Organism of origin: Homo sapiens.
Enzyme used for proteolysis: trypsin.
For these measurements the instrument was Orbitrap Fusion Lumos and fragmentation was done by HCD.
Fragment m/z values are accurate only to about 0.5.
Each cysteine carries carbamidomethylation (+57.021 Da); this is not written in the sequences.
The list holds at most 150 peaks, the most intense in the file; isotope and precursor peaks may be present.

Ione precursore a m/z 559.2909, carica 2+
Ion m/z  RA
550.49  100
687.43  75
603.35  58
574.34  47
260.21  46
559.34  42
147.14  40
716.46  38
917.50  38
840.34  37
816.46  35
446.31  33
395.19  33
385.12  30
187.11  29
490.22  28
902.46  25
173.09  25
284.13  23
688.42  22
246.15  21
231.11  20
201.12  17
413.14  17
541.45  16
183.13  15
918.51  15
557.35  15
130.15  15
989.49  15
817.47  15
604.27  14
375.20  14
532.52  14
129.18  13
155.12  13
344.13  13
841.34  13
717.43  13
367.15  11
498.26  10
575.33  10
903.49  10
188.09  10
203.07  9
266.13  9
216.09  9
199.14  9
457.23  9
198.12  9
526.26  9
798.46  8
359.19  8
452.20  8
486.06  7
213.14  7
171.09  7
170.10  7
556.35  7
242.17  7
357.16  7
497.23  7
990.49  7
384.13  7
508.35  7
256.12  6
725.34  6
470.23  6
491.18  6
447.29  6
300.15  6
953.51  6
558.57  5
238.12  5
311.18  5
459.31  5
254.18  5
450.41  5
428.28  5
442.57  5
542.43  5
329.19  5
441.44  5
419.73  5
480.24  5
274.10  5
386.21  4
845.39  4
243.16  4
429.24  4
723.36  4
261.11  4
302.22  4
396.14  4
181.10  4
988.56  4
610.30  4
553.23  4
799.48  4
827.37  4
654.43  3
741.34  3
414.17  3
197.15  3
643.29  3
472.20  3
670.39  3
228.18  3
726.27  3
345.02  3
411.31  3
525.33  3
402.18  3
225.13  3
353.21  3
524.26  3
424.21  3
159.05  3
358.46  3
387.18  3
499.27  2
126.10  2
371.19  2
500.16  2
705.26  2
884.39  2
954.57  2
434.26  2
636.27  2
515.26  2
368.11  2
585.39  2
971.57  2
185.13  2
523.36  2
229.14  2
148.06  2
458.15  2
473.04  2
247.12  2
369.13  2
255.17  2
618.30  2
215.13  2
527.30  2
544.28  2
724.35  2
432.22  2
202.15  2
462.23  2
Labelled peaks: 550.49 parent-H2O++; 603.35 y5+; 260.21 y2+; 147.14 y1+; 716.46 y6+; 840.34 b8-H2O+; 385.12 b4-NH3+; 490.22 y4+; 902.46 y8+; 989.49 y9+; 604.27 y5+ 13C; 375.20 y3+; 129.18 y1-H2O+; 717.43 y6+ 13C; 498.26 b5-NH3+; 903.49 y8+ 13C; 216.09 b2+; 199.14 b2-NH3+; 198.12 b2-H2O+; 242.17 y2-H2O+; 497.23 b5-H2O+; 990.49 y9+ 13C; 384.13 b4-H2O+; 256.12 b3-NH3+; 725.34 b7-H2O+; 491.18 y4+ 13C; 953.51 b9-H2O+; 386.21 b4-NH3+ 13C; 845.39 y7+; 610.30 b6-H2O+; 472.20 y4-H2O+; 402.18 b4+; 499.27 b5-NH3+ 13C; 954.57 b9-H2O+ 13C; 515.26 b5+
Matches:
* QSGEILDDIK (99%)
Formula: C47H80N12O19; Error: +0.9 ppm; Bond coverage: 9 of 9; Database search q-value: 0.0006; Organism: Homo sapiens; Residues whose order the peaks leave open: none